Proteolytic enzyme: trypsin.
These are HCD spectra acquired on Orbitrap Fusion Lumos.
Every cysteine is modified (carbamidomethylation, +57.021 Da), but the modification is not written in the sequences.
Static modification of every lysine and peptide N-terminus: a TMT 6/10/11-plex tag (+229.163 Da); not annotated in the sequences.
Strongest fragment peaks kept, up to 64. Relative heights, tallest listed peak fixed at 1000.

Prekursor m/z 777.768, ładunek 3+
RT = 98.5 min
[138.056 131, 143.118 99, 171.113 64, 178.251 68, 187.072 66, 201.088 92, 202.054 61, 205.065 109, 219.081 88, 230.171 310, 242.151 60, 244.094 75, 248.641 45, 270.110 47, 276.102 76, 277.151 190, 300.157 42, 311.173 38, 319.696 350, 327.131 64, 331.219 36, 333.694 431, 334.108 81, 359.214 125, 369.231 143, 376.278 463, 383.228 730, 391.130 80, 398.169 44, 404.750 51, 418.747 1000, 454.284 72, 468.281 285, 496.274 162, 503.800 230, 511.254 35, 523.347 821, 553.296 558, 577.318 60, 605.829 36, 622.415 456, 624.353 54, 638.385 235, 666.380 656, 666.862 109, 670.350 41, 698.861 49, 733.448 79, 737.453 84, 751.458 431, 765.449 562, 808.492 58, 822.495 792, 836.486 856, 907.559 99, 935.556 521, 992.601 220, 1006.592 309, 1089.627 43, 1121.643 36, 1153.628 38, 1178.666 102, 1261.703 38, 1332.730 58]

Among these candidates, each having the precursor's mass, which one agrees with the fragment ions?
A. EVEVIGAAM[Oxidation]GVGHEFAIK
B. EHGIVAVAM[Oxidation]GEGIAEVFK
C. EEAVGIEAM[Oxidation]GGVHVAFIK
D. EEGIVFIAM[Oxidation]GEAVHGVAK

B.

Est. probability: 99%
Fragment ions:
376.278 y1
523.347 y2
622.415 y3
751.458 y4
822.495 y5
992.601 y7
1121.643 y8
1178.666 y9
359.214 b1
496.274 b2
248.641 b2^2+
553.296 b3
277.151 b3^2+
666.380 b4
333.694 b4^2+
765.449 b5
383.228 b5^2+
836.486 b6
418.747 b6^2+
935.556 b7
468.281 b7^2+
1006.592 b8
503.800 b8^2+
1153.628 b9
577.318 b9^2+
605.829 b10^2+
670.350 b11^2+
698.861 b12^2+
733.448 y4-H2O
1261.703 y10-CH4SO
1089.627 b9-CH4SO
331.219 a1
638.385 a4
737.453 a5
808.492 a6
907.559 a7
143.118 internal GI-CO
171.113 internal GI
187.072 internal GE
201.088 internal AE
205.065 internal M[Oxidation]G
219.081 internal AM[Oxidation]
242.151 internal AVA
244.094 internal GEG
276.102 internal AM[Oxidation]G
300.157 internal EGI
334.108 internal M[Oxidation]GE
391.130 internal M[Oxidation]GEG
230.171 cleaved tag